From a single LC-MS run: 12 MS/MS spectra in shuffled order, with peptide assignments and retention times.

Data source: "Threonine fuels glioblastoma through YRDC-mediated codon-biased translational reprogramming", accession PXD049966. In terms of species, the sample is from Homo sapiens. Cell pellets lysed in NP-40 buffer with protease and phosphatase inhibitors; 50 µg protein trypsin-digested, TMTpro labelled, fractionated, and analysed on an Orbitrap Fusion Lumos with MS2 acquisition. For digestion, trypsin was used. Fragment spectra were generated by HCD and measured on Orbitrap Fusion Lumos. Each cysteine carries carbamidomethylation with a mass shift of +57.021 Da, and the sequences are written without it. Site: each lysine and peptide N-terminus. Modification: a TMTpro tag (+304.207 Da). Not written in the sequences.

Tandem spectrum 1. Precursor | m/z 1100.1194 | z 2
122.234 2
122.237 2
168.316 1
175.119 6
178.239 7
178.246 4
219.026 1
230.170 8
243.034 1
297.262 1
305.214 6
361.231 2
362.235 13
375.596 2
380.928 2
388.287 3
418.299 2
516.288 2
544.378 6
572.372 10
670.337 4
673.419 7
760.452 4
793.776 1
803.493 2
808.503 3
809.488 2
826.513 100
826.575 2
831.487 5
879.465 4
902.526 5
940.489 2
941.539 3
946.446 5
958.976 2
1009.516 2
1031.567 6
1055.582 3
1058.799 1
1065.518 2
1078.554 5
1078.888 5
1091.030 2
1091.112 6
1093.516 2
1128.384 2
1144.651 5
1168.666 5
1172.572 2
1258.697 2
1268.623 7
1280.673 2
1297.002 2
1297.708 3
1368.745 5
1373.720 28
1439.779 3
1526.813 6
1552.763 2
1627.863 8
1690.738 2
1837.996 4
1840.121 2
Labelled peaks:
| m/z | ion |
|---|---|
| 175.119 | y1 +R |
| 826.513 | y7 |
| 941.539 | y8 +D |
| 1055.582 | y9 +N |
| 1168.666 | y10 +L |
| 1297.708 | y11 +E |
| 1368.745 | y12 +A |
| 1439.779 | y13 +A |
| 1526.813 | y14 +S |
| 1627.863 | y15 +T |
| 1837.996 | y17 +PI |
| 362.235 | b1 +G |
| 572.372 | b3 +PI |
| 673.419 | b4 +T |
| 760.452 | b5 +S |
| 831.487 | b6 +A |
| 902.526 | b7 +A |
| 1031.567 | b8 +E |
| 1144.651 | b9 +L |
| 1258.697 | b10 +N |
| 1373.720 | b11 +D |
| 808.503 | y7-H2O |
| 809.488 | y7-NH3 |
| 1280.673 | y11-NH3 |
| 544.378 | a3 |
| 803.493 | a6 |
| 1091.112 | precursor-H2O 2+ |
| 305.214 | intact tag |
Top candidate: GPITSAAELNDPQSILLR
ID confidence: 0.99
Other possibilities: n/a
Probable second peptide in the scan: SYDFEFM[Oxidation]QVEKPYESYIGANVR [z=3] - y5 516.288, b3 670.337, y8 879.465, b5 946.446, b6 1093.516, y11 1268.623
Retention time: 108.4 min

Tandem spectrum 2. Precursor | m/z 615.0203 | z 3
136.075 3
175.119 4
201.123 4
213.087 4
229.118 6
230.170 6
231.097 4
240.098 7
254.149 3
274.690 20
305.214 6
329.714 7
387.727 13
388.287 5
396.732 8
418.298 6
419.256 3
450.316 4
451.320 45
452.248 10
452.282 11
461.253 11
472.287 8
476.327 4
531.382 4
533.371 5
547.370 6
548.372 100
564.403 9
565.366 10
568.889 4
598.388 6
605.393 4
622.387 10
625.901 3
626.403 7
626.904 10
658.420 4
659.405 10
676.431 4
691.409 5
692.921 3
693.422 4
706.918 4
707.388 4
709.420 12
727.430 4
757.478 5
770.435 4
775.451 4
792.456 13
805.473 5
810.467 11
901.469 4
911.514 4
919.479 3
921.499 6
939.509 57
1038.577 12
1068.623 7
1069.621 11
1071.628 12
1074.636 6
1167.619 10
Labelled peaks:
| m/z | ion |
|---|---|
| 451.320 | y1 +K |
| 548.372 | y2 +P |
| 274.690 | y2 2+ |
| 676.431 | y3 +Q |
| 805.473 | y4 +E |
| 452.282 | b1 +F |
| 565.366 | b2 +L |
| 622.387 | b3 +G |
| 709.420 | b4 +S |
| 810.467 | b5 +T |
| 939.509 | b6 +E |
| 1038.577 | b7 +V |
| 1167.619 | b8 +E |
| 658.420 | y3-H2O |
| 659.405 | y3-NH3 |
| 691.409 | b4-H2O |
| 792.456 | b5-H2O |
| 921.499 | b6-H2O |
| 911.514 | a6 |
| 201.123 | internal EV-CO |
| 213.087 | internal TE-H2O |
| 229.118 | internal EV |
| 231.097 | internal TE |
| 305.214 | intact tag |
Top candidate: FLGSTEVEQPK
ID confidence: 0.99
Other possibilities: n/a
Retention time: 80.9 min

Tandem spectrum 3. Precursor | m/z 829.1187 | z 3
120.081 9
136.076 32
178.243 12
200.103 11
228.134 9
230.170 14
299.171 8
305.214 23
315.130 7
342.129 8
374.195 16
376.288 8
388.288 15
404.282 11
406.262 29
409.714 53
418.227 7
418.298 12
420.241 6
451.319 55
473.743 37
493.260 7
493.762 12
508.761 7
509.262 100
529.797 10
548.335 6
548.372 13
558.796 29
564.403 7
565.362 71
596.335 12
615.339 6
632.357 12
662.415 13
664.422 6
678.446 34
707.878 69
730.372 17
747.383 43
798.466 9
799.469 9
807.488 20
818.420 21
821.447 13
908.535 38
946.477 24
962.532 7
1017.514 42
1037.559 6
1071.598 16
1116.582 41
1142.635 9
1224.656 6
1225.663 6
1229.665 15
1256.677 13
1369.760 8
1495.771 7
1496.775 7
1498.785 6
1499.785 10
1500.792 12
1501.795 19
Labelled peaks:
| m/z | ion |
|---|---|
| 451.319 | y1 +K |
| 565.362 | y2 +N |
| 678.446 | y3 +I |
| 807.488 | y4 +E |
| 908.535 | y5 +T |
| 1071.598 | y6 +Y |
| 1142.635 | y7 +A |
| 1256.677 | y8 +N |
| 1369.760 | y9 +I |
| 406.262 | b1 +T |
| 632.357 | b3 +PE |
| 747.383 | b4 +D |
| 818.420 | b5 +A |
| 946.477 | b6 +Q |
| 1017.514 | b7 +A |
| 1116.582 | b8 +V |
| 1229.665 | b9 +I |
| 548.335 | y2-NH3 |
| 200.103 | internal AQ |
| 228.134 | internal IN |
| 299.171 | internal QAV |
| 315.130 | internal DAQ |
| 342.129 | internal PED |
| 136.076 | imm Y |
| 305.214 | intact tag |
Top candidate: TPEDAQAVINAYTEINK
ID confidence: 0.99
Other possibilities: n/a
Retention time: 111.0 min

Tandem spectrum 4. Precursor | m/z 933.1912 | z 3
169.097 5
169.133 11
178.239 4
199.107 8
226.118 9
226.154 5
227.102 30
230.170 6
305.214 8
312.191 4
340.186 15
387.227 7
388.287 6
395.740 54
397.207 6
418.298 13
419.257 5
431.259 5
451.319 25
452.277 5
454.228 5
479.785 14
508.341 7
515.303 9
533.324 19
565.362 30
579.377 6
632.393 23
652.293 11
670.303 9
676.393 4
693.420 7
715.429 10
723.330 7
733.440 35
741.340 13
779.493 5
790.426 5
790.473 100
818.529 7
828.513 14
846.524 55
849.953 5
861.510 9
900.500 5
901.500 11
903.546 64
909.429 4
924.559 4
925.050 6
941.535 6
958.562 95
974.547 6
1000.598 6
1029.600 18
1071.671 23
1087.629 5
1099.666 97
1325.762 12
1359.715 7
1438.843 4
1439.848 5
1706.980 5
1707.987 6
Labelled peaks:
| m/z | ion |
|---|---|
| 451.319 | y1 +K |
| 565.362 | y2 +N |
| 693.420 | y3 +Q |
| 790.473 | y4 +P |
| 395.740 | y4 2+ |
| 861.510 | y5 +A |
| 431.259 | y5 2+ |
| 958.562 | y6 +P |
| 479.785 | y6 2+ |
| 1029.600 | y7 +A |
| 515.303 | y7 2+ |
| 1359.715 | y11 |
| 849.953 | y14 2+ +PEI |
| 418.298 | b1 +L |
| 533.324 | b2 +D |
| 632.393 | b3 +V |
| 733.440 | b4 +T |
| 846.524 | b5 +L |
| 903.546 | b6 +G |
| 1000.598 | b7 +P |
| 1099.666 | b8 +V |
| 1325.762 | b10 +PE |
| 1438.843 | b11 +I |
| 676.393 | y3-NH3 |
| 387.227 | y4-NH3 2+ |
| 941.535 | y6-NH3 |
| 715.429 | b4-H2O |
| 828.513 | b5-H2O |
| 818.529 | a5 |
| 1071.671 | a8 |
| 169.097 | internal AP |
| 199.107 | internal PE-CO |
| 226.118 | internal PQ |
| 227.102 | internal PE |
| 340.186 | internal PEI |
| 397.207 | internal PEIG |
| 454.228 | internal PEIGG |
| 305.214 | intact tag |
| 1439.848 | b11 iso1 |
Top candidate: LDVTLGPVPEIGGSEAPAPQNK
ID confidence: 0.99
Other possibilities: n/a
Retention time: 111.3 min

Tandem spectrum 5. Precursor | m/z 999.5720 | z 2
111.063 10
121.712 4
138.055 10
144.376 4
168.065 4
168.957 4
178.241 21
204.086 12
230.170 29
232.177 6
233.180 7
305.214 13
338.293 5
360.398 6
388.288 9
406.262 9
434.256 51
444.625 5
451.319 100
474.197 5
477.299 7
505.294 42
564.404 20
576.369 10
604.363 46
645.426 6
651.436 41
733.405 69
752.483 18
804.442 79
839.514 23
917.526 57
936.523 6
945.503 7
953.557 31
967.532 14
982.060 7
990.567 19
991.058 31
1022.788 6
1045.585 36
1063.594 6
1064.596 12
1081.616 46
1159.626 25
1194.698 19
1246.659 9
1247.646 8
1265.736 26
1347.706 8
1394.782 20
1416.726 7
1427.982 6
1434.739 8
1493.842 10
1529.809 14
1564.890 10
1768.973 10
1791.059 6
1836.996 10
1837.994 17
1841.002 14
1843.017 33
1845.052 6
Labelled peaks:
| m/z | ion |
|---|---|
| 451.319 | y1 +K |
| 564.404 | y2 +I |
| 651.436 | y3 +S |
| 752.483 | y4 +T |
| 839.514 | y5 +S |
| 953.557 | y6 +N |
| 1081.616 | y7 +Q |
| 1194.698 | y8 +I |
| 1265.736 | y9 +A |
| 1394.782 | y10 +E |
| 1493.842 | y11 +V |
| 1564.890 | y12 +A |
| 434.256 | b1 +E |
| 505.294 | b2 +A |
| 604.363 | b3 +V |
| 733.405 | b4 +E |
| 804.442 | b5 +A |
| 917.526 | b6 +I |
| 1045.585 | b7 +Q |
| 1159.626 | b8 +N |
| 1246.659 | b9 +S |
| 1347.706 | b10 +T |
| 1434.739 | b11 +S |
| 936.523 | y6-NH3 |
| 1064.596 | y7-NH3 |
| 1416.726 | b11-H2O |
| 1529.809 | b12-H2O |
| 406.262 | a1 |
| 477.299 | a2 |
| 576.369 | a3 |
| 990.567 | precursor-H2O 2+ |
| 991.058 | precursor-NH3 2+ |
| 305.214 | intact tag |
Top candidate: EAVEAIQNSTSIK
ID confidence: 0.99
Other possibilities: n/a
Retention time: 80.8 min

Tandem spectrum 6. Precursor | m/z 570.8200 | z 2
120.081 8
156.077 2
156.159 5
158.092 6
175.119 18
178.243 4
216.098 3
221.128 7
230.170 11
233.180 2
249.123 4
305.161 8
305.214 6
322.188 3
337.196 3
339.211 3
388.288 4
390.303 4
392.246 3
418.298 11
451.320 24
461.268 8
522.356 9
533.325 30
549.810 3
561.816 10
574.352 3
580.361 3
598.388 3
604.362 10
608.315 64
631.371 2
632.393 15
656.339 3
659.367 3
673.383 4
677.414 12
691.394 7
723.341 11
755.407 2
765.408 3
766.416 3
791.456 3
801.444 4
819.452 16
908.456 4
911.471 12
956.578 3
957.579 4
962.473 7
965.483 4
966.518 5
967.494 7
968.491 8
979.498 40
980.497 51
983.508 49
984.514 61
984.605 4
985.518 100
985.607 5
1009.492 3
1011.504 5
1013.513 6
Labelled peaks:
| m/z | ion |
|---|---|
| 175.119 | y1 +R |
| 322.188 | y2 +F |
| 608.315 | y5 +ASQ |
| 723.341 | y6 +D |
| 418.298 | b1 +I |
| 533.325 | b2 +D |
| 604.362 | b3 +A |
| 691.394 | b4 +S |
| 819.452 | b5 +Q |
| 966.518 | b6 +F |
| 158.092 | y1-NH3 |
| 305.161 | y2-NH3 |
| 673.383 | b4-H2O |
| 801.444 | b5-H2O |
| 390.303 | a1 |
| 791.456 | a5 |
| 561.816 | precursor-H2O 2+ |
| 120.081 | imm F |
| 305.214 | intact tag |
Top candidate: IDASQFR
ID confidence: 0.98
Other possibilities: n/a
Retention time: 59.8 min

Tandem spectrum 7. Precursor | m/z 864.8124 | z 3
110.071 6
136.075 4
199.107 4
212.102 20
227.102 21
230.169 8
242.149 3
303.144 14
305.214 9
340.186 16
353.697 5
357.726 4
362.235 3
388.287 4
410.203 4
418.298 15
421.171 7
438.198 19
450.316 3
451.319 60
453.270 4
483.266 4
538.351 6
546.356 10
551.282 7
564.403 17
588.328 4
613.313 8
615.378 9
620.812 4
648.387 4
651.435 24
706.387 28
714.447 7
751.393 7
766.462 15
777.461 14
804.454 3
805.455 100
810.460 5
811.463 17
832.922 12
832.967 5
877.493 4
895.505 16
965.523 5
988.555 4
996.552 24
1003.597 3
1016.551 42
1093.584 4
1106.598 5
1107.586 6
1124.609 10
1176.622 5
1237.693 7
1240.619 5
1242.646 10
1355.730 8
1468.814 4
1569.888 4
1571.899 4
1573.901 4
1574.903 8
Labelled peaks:
| m/z | ion |
|---|---|
| 451.319 | y1 +K |
| 564.403 | y2 +L |
| 651.435 | y3 +S |
| 766.462 | y4 +D |
| 895.505 | y5 +E |
| 996.552 | y6 +T |
| 1124.609 | y7 +Q |
| 1237.693 | y8 +L |
| 418.298 | b1 +L |
| 546.356 | b2 +Q |
| 706.387 | b3 +C |
| 805.455 | b4 +V |
| 1016.551 | b6 +PN |
| 1242.646 | b8 +PE |
| 1355.730 | b9 +L |
| 1468.814 | b10 +L |
| 877.493 | y5-H2O |
| 1106.598 | y7-H2O |
| 1107.586 | y7-NH3 |
| 777.461 | a4 |
| 988.555 | a6 |
| 199.107 | internal PE-CO |
| 212.102 | internal PN |
| 227.102 | internal PE |
| 242.149 | internal LQ |
| 340.186 | internal PEL |
| 438.198 | internal PNPE |
| 453.270 | internal PELL |
| 551.282 | internal PNPEL |
| 305.214 | intact tag |
Top candidate: LQCVPNPELLQTEDSLK
ID confidence: 0.99
Other possibilities: n/a
Retention time: 108.0 min

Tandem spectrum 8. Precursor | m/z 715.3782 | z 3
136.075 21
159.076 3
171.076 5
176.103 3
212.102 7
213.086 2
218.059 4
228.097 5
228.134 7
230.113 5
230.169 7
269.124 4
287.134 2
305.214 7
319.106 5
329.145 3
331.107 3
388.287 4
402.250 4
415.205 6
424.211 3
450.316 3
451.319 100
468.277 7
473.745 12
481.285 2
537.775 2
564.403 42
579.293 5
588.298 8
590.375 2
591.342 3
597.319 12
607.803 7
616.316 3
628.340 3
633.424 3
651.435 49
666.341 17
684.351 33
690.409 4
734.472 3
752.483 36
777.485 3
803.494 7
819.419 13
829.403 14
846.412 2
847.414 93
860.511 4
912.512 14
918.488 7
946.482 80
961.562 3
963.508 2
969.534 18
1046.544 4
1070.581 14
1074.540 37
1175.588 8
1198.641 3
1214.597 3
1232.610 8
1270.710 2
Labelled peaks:
| m/z | ion |
|---|---|
| 451.319 | y1 +K |
| 564.403 | y2 +L |
| 651.435 | y3 +S |
| 752.483 | y4 +T |
| 912.512 | y5 +C |
| 969.534 | y6 +G |
| 1070.581 | y7 +T |
| 1198.641 | y8 +Q |
| 468.277 | b1 +Y |
| 597.319 | b2 +E |
| 684.351 | b3 +S |
| 847.414 | b4 +Y |
| 946.482 | b5 +V |
| 1074.540 | b6 +Q |
| 1175.588 | b7 +T |
| 1232.610 | b8 +G |
| 633.424 | y3-H2O |
| 734.472 | y4-H2O |
| 666.341 | b3-H2O |
| 829.403 | b4-H2O |
| 1214.597 | b8-H2O |
| 819.419 | a4 |
| 918.488 | a5 |
| 1046.544 | a6 |
| 159.076 | internal TG |
| 212.102 | internal QT-H2O |
| 218.059 | internal GC |
| 228.134 | internal VQ |
| 230.113 | internal QT |
| 269.124 | internal QTG-H2O |
| 287.134 | internal QTG |
| 319.106 | internal TGC |
| 136.075 | imm Y |
| 305.214 | intact tag |
Top candidate: YESYVQTGCTSLK
ID confidence: 0.99
Other possibilities: n/a
Retention time: 79.6 min

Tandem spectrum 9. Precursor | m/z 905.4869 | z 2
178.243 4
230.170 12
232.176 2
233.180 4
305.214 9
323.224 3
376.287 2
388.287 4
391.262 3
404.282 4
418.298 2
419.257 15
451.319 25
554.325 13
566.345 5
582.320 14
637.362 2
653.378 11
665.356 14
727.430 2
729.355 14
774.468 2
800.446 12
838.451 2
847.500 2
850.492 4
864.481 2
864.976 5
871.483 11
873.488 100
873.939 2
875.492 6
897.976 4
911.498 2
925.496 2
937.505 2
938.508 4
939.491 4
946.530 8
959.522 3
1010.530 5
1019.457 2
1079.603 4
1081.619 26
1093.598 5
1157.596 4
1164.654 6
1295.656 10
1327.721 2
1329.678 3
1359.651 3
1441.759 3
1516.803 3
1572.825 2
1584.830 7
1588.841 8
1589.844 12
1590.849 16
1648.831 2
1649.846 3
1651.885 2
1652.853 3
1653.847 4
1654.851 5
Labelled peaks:
| m/z | ion |
|---|---|
| 451.319 | y1 +K |
| 566.345 | y2 +D |
| 653.378 | y3 +S |
| 800.446 | y4 +F |
| 871.483 | y5 +A |
| 1081.619 | y7 +PL |
| 419.257 | b1 +N |
| 582.320 | b2 +Y |
| 729.355 | b3 +M[Oxidation] |
| 939.491 | b5 +PL |
| 1010.530 | b6 +A |
| 1157.596 | b7 +F |
| 1359.651 | b9 +SD |
| 1164.654 | y8-CH4SO |
| 1327.721 | y9-CH4SO |
| 665.356 | b3-CH4SO |
| 875.492 | b5-CH4SO |
| 946.530 | b6-CH4SO |
| 1093.598 | b7-CH4SO |
| 1295.656 | b9-CH4SO |
| 391.262 | a1 |
| 554.325 | a2 |
| 911.498 | a5 |
| 873.488 | precursor-CH4SO 2+ |
| 305.214 | intact tag |
Top candidate: NYM[Oxidation]PLAFSDK
ID confidence: 0.99
Other possibilities: n/a
Retention time: 83.5 min

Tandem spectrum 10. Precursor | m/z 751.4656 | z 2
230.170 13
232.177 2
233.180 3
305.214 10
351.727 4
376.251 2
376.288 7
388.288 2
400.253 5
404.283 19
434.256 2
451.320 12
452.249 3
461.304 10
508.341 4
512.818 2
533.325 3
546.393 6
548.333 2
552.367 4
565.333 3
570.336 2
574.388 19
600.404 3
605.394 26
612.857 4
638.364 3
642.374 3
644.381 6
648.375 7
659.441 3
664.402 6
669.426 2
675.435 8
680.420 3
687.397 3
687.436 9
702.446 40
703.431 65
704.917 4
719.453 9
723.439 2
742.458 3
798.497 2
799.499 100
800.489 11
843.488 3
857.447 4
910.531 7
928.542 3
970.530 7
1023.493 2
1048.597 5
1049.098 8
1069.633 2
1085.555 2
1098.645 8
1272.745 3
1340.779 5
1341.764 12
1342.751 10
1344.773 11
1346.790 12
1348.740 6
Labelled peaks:
| m/z | ion |
|---|---|
| 451.320 | y1 +K |
| 508.341 | y2 +G |
| 605.394 | y3 +P |
| 702.446 | y4 +P |
| 351.727 | y4 2+ |
| 799.499 | y5 +P |
| 400.253 | y5 2+ |
| 928.542 | y6 +E |
| 1098.645 | y8 +GL |
| 404.283 | b1 +V |
| 461.304 | b2 +G |
| 574.388 | b3 +L |
| 703.431 | b4 +E |
| 800.489 | b5 +P |
| 910.531 | y6-H2O |
| 376.288 | a1 |
| 546.393 | a3 |
| 675.435 | a4 |
| 742.458 | precursor-H2O 2+ |
| 305.214 | intact tag |
Top candidate: VGLEPPPGK
ID confidence: 0.99
Other possibilities: n/a
Retention time: 69.7 min

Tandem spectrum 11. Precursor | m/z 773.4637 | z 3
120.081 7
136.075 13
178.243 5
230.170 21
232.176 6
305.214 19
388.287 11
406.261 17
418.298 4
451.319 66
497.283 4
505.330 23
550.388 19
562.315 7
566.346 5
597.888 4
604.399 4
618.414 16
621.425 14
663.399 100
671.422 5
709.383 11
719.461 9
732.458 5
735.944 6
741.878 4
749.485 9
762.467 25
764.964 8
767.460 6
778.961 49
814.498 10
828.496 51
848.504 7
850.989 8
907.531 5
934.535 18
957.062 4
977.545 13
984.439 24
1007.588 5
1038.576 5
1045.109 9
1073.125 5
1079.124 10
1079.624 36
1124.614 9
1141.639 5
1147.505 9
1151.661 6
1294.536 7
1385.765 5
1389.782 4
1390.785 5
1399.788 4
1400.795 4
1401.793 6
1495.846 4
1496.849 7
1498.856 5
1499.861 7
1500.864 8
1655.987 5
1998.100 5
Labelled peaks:
| m/z | ion |
|---|---|
| 451.319 | y1 +K |
| 566.346 | y2 +D |
| 663.399 | y3 +P |
| 762.467 | y4 +V |
| 597.888 | y5 2+ +K |
| 671.422 | y6 2+ +F |
| 735.944 | y7 2+ +E |
| 850.989 | y9 2+ +TE |
| 907.531 | y10 2+ +I |
| 957.062 | y11 2+ +V |
| 406.261 | b1 +T |
| 505.330 | b2 +V |
| 618.414 | b3 +I |
| 719.461 | b4 +T |
| 848.504 | b5 +E |
| 977.545 | b6 +E |
| 1124.614 | b7 +F |
| 778.961 | b8 2+ +K |
| 1655.987 | b9 +V |
| 828.496 | b9 2+ |
| 934.535 | b11 2+ +PD |
| 767.460 | precursor-H2O 3+ |
| 120.081 | imm F |
| 305.214 | intact tag |
Top candidate: TVITEEFKVPDK
ID confidence: 0.99
Other possibilities: n/a
Retention time: 88.5 min

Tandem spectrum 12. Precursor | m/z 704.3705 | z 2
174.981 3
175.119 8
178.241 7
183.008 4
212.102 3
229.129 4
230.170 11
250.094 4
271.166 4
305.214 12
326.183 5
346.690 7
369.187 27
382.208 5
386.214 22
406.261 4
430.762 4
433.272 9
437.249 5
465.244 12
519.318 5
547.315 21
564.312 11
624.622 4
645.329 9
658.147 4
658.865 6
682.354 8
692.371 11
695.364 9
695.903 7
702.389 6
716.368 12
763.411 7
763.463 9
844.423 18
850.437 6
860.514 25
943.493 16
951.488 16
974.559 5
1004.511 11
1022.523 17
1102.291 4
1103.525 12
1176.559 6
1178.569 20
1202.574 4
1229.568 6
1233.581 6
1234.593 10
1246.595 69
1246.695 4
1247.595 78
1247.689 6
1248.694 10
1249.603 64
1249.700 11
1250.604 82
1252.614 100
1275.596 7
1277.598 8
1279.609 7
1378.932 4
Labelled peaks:
| m/z | ion |
|---|---|
| 175.119 | y1 +R |
| 386.214 | y4 +PGG |
| 229.129 | y5 2+ +A |
| 645.329 | y7 +ST |
| 716.368 | y8 +A |
| 844.423 | y9 +Q |
| 943.493 | y10 +V |
| 465.244 | b1 +C |
| 564.312 | b2 +V |
| 692.371 | b3 +Q |
| 763.411 | b4 +A |
| 850.437 | b5 +S |
| 951.488 | b6 +T |
| 1022.523 | b7 +A |
| 369.187 | y4-NH3 |
| 1004.511 | b7-H2O |
| 437.249 | a1 |
| 695.364 | precursor-H2O 2+ |
| 212.102 | internal PGG |
| 305.214 | intact tag |
Top candidate: CVQASTAPGGR
ID confidence: 0.99
Other possibilities: n/a
Retention time: 32.2 min